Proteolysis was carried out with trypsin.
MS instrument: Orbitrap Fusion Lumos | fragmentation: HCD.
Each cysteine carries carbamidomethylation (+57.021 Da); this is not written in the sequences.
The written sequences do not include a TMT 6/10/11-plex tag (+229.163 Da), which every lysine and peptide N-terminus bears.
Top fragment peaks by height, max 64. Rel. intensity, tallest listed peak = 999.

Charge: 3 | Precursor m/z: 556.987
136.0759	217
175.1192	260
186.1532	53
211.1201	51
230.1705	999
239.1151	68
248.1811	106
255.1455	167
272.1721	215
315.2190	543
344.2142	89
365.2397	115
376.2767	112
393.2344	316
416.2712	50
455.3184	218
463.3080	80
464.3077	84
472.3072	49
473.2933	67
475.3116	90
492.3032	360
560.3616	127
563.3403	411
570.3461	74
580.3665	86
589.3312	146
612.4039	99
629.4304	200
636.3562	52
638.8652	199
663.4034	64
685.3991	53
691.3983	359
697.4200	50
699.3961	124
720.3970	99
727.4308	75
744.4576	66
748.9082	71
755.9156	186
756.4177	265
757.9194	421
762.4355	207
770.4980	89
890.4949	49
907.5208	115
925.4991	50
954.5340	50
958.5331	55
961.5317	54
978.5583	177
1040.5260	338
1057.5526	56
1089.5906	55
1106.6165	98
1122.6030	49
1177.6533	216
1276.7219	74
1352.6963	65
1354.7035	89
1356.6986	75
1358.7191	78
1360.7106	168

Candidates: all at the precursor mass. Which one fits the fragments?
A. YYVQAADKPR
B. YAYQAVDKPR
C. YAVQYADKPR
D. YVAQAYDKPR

(D)
For the b and y ions, the match counts are 11 for A, 11 for B, 15 for C and 20 for D.

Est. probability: 99%
Labelled peaks: 136.08 imm Y | 175.12 y1 | 230.17 cleaved tag | 255.15 y2-NH3 | 272.17 y2 | 315.22 y3(2+) | 365.24 a1 | 393.23 b1 | 455.32 internal-KP | 464.31 a2 | 473.29 internal-DK | 492.30 b2 | 563.34 b3 | 570.35 internal-DKP | 589.33 y8(2+) | 612.40 y3-NH3 | 629.43 y3 | 636.36 internal-YDK | 638.87 y9(2+) | 663.40 a4 | 691.40 b4 | 699.40 b8(2+) | 727.43 y4-NH3 | 744.46 y4 | 762.44 b5 | 890.49 y5-NH3 | 907.52 y5 | 925.50 b6 | 961.53 y6-NH3 | 978.56 y6 | 1040.53 b7 | 1089.59 y7-NH3 | 1106.62 y7 | 1177.65 y8 | 1276.72 y9